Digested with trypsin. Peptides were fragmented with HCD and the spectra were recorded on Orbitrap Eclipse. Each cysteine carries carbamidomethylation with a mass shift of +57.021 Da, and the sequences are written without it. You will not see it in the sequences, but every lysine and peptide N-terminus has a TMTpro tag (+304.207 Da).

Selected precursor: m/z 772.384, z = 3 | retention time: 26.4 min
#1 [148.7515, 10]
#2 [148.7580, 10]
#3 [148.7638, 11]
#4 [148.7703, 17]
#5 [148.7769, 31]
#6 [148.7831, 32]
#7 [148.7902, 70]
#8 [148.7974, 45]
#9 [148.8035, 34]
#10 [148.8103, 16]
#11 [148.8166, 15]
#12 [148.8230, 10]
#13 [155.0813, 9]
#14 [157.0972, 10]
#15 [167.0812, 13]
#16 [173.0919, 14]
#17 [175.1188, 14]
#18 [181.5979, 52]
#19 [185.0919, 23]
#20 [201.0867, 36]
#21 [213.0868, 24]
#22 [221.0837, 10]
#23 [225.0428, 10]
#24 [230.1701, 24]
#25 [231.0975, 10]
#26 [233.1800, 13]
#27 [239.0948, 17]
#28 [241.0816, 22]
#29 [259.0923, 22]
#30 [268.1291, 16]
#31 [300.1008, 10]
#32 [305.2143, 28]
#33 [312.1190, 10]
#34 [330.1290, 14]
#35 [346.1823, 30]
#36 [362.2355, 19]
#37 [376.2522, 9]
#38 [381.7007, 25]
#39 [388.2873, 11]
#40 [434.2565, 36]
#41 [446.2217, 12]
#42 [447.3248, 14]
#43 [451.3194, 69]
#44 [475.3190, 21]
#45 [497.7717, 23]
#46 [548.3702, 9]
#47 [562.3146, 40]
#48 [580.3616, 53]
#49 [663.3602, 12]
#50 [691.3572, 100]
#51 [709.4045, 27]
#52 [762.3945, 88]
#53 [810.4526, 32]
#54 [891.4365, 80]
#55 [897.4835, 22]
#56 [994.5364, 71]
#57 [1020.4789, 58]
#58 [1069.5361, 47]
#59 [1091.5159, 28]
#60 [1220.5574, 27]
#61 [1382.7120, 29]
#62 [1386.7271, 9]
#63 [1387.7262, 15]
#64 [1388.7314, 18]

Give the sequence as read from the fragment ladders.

The precursor's neutral mass is 2314.130 Da, given m/z 772.384 and charge 3+.

y series, C-terminal end first, starting from the mass of water plus a proton (19.018):
y1 451.3194: +432.3016 = K(+304.21)
y2 580.3616: +129.0422 = E
y3 709.4045: +129.0429 = E
y4 810.4526: +101.0481 = T
y5 897.4835: +87.0309 = S
y6 994.5364: +97.0529 = P
Going from the last y ion to the whole peptide (MH+): 1320.60 = an unread stretch

b ions, from the N-terminus, starting at a proton (1.007):
b1 434.2565: +433.2492 = E with the terminal +304.21
b2 562.3146: +128.0581 = Q
b3 691.3572: +129.0426 = E
b4 762.3945: +71.0373 = A
b5 891.4365: +129.0420 = E
b6 1020.4789: +129.0424 = E
b7 1091.5159: +71.0370 = A
b8 1220.5574: +129.0415 = E

The complement of y 994.5364 lies 101.05 from b 1220.5574: T

Calculated mass 2314.131 Da; matched peptide EQEAEEAETPSTEEK.

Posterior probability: 99%
Labelled peaks:
- 451.3194: y1
- 580.3616: y2
- 709.4045: y3
- 810.4526: y4
- 897.4835: y5
- 994.5364: y6
- 497.7717: y6^2
- 434.2565: b1
- 562.3146: b2
- 691.3572: b3
- 762.3945: b4
- 891.4365: b5
- 1020.4789: b6
- 1091.5159: b7
- 1220.5574: b8
- 663.3602: a3
- 157.0972: internal PS-CO
- 167.0812: internal PS-H2O
- 173.0919: internal EA-CO
- 185.0919: internal PS
- 201.0867: internal EA
- 213.0868: internal ET-H2O
- 231.0975: internal ET
- 241.0816: internal EE-H2O
- 259.0923: internal EE
- 312.1190: internal EAE-H2O
- 330.1290: internal EAE
- 305.2143: tag ion